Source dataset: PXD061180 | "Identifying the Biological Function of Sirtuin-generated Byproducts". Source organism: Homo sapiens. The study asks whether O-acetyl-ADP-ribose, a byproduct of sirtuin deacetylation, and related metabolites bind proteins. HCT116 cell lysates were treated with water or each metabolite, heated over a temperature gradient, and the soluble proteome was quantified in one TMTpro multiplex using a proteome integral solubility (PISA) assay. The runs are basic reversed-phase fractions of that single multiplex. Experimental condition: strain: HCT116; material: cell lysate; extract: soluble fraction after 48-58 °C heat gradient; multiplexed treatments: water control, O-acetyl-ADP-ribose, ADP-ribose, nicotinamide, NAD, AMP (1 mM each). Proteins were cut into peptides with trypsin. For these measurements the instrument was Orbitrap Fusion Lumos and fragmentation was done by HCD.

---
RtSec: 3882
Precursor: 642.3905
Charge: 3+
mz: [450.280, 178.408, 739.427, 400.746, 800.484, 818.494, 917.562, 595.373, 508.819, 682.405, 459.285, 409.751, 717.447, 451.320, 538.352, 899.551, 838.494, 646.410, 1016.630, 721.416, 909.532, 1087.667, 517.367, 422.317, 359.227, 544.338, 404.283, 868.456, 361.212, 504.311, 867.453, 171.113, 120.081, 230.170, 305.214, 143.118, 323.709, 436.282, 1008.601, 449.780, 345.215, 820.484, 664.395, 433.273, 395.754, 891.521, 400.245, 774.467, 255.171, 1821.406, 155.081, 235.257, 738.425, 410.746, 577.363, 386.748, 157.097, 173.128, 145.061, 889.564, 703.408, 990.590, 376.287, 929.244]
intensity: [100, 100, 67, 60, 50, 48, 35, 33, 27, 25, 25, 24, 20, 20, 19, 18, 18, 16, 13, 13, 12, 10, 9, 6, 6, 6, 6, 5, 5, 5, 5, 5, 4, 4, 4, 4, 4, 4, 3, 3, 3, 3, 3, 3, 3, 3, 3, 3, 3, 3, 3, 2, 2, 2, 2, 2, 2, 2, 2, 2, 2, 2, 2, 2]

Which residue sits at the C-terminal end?
The residue is lysine (K).

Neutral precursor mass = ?
In daltons, 1924.150, from (m/z − 1.00728) × 3.

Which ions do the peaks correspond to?
451.320 y1 +K(tmtpro)
538.352 y2 +S
595.373 y3 +G
682.405 y4 +S
739.427 y5 +G
838.494 y6 +V
909.532 y7 +A
1008.601 y8 +V
404.283 b1 +(tmtpro)-V
517.367 b2 +L
646.410 b3 +Q(deam)
717.447 b4 +A
818.494 b5 +T
917.562 b6 +V
1016.630 b7 +V
1087.667 b8 +A
577.363 y3-H2O
664.395 y4-H2O
721.416 y5-H2O
361.212 y5-H2O 2+
820.484 y6-H2O
410.746 y6-H2O 2+
891.521 y7-H2O
990.590 y8-H2O
800.484 b5-H2O
899.551 b6-H2O
376.287 a1
889.564 a6
143.118 internal VA-CO
145.061 internal GS
157.097 internal VG
171.113 internal VA
305.214 intact tag

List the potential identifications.
1) (tmtpro)-VLQ(deam)ATVVAVGSGSK(tmtpro)	99%

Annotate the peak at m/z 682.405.
You are looking at y4 at m/z 682.405, which corresponds to the last 4 residues (SGSK), charge 1+.

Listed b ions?
b1, b2, b3, b4, b5, b6, b7 and b8.